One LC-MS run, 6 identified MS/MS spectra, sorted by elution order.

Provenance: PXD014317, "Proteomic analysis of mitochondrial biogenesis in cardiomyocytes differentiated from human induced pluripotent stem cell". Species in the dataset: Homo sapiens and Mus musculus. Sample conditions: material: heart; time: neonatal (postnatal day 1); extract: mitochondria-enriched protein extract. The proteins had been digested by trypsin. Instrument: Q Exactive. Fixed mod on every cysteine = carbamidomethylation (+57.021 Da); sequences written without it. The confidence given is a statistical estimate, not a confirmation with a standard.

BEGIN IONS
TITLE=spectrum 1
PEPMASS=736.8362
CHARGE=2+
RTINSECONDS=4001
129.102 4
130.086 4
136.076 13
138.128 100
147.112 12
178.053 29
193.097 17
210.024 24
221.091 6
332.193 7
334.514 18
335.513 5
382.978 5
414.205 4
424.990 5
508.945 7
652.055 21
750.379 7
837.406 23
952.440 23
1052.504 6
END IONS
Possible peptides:
  GYGGSVDSGPTYNAK (highly likely)
Explained intensity: 34%
Backbone bonds with an ion: 6 of 14
Source protein: Disintegrin and metalloproteinase domain-containing protein 9 (Adam9, Q61072)
Protein's organism: Mus musculus
Observed mass: 1471.658 Da
Explained peaks: 129.102 y_1-H2O+, 130.086 y_1-NH3+, 136.076 imm(Y), 147.112 y_1+, 193.097 a_2+, 221.091 b_2+, 332.193 y_3+, 750.379 y_7+, 837.406 y_8+, 952.440 y_9+

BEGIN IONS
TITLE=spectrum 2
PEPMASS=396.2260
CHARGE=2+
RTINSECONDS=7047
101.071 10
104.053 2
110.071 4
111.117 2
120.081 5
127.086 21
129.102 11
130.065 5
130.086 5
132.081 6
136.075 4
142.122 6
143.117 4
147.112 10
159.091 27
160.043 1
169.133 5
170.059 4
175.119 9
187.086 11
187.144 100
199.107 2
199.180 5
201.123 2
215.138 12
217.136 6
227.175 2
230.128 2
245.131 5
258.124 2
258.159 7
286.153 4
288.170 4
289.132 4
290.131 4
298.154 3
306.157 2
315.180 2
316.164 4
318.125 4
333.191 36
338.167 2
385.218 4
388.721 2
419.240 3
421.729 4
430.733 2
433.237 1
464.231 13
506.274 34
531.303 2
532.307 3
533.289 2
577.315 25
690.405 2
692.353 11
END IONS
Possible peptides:
  TLLMASR (highly likely)
Explained intensity: 46%
Backbone bonds with an ion: 5 of 6
Source protein: Cgn protein (Cgn, Q32NZ7)
Protein's organism: Mus musculus
Observed mass: 790.437 Da
Explained peaks: 104.053 imm(M), 175.119 y_1+, 187.144 a_2+, 199.180 internal LL-CO, 215.138 b_2+, 227.175 internal LL, 245.131 internal LM, 315.180 y_3-H2O+, 316.164 y_3-NH3+, 333.191 y_3+, 464.231 y_4+, 577.315 y_5+, 690.405 y_6+

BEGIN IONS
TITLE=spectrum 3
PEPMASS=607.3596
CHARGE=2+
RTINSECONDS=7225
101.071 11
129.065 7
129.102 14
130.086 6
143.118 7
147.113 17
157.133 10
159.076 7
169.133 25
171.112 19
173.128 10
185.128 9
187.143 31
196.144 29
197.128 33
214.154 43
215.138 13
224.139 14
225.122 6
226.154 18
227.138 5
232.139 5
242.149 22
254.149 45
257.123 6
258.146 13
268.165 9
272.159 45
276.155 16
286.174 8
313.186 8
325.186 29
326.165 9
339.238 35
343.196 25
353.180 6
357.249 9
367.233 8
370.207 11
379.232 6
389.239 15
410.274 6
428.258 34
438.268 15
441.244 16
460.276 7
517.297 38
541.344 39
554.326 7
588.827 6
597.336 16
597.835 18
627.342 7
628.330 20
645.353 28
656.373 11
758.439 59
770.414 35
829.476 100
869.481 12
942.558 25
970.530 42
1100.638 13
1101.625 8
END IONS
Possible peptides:
  LTGLALGHLYR (highly likely)
Explained intensity: 35%
Backbone bonds with an ion: 6 of 10
Source protein: Protein NLRC3 (Nlrc3, Q5DU56)
Protein's organism: Mus musculus
Observed mass: 1212.705 Da
Explained peaks: 187.143 a_2+, 197.128 b_2-H2O+, 215.138 b_2+, 254.149 b_3-H2O+, 272.159 b_3+, 367.233 b_4-H2O+, 438.268 b_5-H2O+, 628.330 y_5-NH3+, 645.353 y_5+, 758.439 y_6+, 829.476 y_7+, 942.558 y_8+, 1100.638 y_10+

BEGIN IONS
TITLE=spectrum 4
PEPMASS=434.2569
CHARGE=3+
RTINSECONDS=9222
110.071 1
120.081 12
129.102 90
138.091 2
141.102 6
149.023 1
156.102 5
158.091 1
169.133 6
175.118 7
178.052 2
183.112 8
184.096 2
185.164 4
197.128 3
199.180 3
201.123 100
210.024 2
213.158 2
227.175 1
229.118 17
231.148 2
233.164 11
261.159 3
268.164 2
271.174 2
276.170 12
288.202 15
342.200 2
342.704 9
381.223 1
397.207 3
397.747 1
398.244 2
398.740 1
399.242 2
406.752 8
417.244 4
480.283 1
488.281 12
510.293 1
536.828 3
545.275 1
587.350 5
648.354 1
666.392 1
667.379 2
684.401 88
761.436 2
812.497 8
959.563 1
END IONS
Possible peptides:
  DLLRVSKENVK (highly likely)
Explained intensity: 69%
Backbone bonds with an ion: 4 of 10
Source protein: Cytosolic phospholipase A2 gamma (Pla2g4c, Q64GA5)
Protein's organism: Mus musculus
Observed mass: 1299.749 Da
Explained peaks: 129.102 y_1-H2O+, 199.180 internal LL-CO, 201.123 a_2+, 227.175 internal LL, 229.118 b_2+, 342.200 b_3+, 342.704 b_6++, 397.747 b_7-H2O++, 406.752 b_7++, 480.283 y_8++, 536.828 y_9++, 666.392 b_6-H2O+, 667.379 b_6-NH3+, 684.401 b_6+, 812.497 b_7+, 959.563 y_8+

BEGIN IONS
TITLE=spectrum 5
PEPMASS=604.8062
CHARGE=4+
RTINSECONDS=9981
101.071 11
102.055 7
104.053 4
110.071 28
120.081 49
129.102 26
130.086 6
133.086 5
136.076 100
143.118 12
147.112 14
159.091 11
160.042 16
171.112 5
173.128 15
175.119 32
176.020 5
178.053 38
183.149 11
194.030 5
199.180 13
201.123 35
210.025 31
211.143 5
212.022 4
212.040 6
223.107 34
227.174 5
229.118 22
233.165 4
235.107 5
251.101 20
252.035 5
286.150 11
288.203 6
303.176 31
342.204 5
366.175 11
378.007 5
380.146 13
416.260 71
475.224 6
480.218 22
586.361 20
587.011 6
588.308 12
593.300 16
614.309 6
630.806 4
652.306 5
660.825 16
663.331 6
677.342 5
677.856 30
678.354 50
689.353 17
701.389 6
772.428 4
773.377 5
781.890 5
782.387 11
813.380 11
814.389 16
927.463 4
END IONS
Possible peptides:
  DIHNIYGLYVHM[+15.9949]ATADGLIQR (almost certain)
Explained intensity: 48%
Backbone bonds with an ion: 12 of 20
Source protein: Neutral alpha-glucosidase AB (Ganab, Q8BHN3)
Protein's organism: Mus musculus
Observed mass: 2415.196 Da
Explained peaks: 101.071 imm(Q), 104.053 imm(M), 110.071 imm(H), 136.076 imm(Y), 143.118 internal GL-CO, 171.112 internal GL, 175.119 y_1+, 199.180 internal LI-CO, 201.123 a_2+, 227.174 internal LI, 229.118 b_2+, 286.150 y_2-NH3+, 303.176 y_2+, 366.175 b_3+, 416.260 y_3+, 480.218 b_4+, 586.361 y_5+, 593.300 b_5+, 663.331 b_11++, 701.389 y_6+, 772.428 y_7+, 813.380 b_7+, 814.389 b_14-NH3++

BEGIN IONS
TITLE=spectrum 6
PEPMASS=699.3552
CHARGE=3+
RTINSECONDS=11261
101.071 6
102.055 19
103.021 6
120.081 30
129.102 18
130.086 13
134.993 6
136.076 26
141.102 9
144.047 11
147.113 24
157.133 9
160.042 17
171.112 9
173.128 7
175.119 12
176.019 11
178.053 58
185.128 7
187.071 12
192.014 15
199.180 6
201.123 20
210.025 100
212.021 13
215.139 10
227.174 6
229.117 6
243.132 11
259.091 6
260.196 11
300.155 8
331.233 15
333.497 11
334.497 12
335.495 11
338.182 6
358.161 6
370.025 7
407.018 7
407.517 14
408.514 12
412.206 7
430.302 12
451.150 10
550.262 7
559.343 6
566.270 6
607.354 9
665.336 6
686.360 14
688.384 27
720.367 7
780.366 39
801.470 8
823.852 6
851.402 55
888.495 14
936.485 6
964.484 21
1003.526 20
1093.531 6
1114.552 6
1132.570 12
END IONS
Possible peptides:
  FRDFVDALEDSLEEVALK (almost certain)
Explained intensity: 42%
Backbone bonds with an ion: 14 of 17
Source protein: Pre-B-cell leukemia transcription factor-interacting protein 1 (Pbxip1, Q3TVI8)
Protein's organism: Mus musculus
Observed mass: 2095.044 Da
Explained peaks: 102.055 imm(E), 120.081 imm(F), 129.102 y_1-H2O+, 130.086 y_1-NH3+, 147.113 y_1+, 260.196 y_2+, 300.155 internal DAL, 331.233 y_3+, 358.161 internal LED, 430.302 y_4+, 559.343 y_5+, 566.270 b_4+, 665.336 b_5+, 688.384 y_6+, 780.366 b_6+, 801.470 y_7+, 851.402 b_7+, 888.495 y_8+, 936.485 a_8+, 964.484 b_8+, 1003.526 y_9+, 1093.531 b_9+, 1114.552 y_10-H2O+, 1132.570 y_10+